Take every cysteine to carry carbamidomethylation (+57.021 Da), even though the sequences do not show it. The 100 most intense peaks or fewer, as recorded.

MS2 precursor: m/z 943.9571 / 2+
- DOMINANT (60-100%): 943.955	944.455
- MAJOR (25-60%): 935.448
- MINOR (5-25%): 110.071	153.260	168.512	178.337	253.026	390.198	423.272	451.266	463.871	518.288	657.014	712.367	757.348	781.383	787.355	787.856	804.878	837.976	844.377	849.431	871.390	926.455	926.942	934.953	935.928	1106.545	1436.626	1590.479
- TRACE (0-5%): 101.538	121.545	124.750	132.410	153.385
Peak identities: 110.071 is imm. H; 390.198 is y3; 423.272 is a4; 451.266 is b4; 518.288 is y4; 712.367 is y6; 781.383 is b7; 787.355 is y13^2; 787.856 is y13^2 M+1; 804.878 is b14-18^2; 849.431 is y7; 934.953 is parent-18^2; 935.448 is parent-17^2; 943.955 is parent^2; 944.455 is parent^2 M+1; 1106.545 is y9; 1436.626 is y12
Top candidate: VTIHSQDQEHGHKENK
Assignment confidence: fairly high, 90%
Elemental formula: C78H123N27O28
Precursor mass error: -1.8 ppm
Share of listed intensity explained: 74%
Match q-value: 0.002
Species: Homo sapiens
Measured neutral mass: 1885.900 Da
Termini: one end was not made by the enzyme

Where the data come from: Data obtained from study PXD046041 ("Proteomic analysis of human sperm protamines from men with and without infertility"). The sample is from Homo sapiens. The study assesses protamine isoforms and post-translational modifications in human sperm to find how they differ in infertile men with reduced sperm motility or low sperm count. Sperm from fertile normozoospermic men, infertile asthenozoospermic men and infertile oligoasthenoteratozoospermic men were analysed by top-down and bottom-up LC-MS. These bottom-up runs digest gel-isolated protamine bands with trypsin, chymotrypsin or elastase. Sample conditions: material: sperm; extract: acid-extracted protamines, gel bands of protamine 1 and 2. Digestion enzyme: trypsin. The spectra were recorded on Orbitrap Fusion Lumos.